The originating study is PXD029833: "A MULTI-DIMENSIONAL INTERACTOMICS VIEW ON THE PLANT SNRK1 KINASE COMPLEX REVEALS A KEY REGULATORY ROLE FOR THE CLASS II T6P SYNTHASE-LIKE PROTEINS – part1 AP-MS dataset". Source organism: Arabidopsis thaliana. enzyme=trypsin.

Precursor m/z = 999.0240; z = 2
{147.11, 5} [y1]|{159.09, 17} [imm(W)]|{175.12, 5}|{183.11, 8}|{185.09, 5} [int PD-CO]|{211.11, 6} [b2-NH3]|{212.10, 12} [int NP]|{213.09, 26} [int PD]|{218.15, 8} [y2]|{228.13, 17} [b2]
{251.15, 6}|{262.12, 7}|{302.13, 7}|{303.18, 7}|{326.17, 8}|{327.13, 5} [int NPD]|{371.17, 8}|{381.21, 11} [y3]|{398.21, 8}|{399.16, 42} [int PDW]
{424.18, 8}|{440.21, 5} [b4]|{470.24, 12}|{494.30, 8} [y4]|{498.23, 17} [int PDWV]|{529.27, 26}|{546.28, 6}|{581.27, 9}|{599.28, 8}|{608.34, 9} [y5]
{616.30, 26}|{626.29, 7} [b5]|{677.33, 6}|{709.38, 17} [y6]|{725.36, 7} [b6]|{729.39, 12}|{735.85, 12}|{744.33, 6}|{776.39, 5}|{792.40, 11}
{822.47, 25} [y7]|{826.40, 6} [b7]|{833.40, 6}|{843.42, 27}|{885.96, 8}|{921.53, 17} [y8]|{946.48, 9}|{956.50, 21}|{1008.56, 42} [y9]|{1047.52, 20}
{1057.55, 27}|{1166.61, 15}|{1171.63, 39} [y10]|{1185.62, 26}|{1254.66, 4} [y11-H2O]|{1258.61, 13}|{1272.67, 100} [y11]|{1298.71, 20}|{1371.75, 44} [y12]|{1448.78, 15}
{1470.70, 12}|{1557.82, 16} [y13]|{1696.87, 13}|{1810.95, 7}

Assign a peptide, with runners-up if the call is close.
LNPDWVTYSVLTNLYAK
How sure: 0.99
Runners-up: none in contention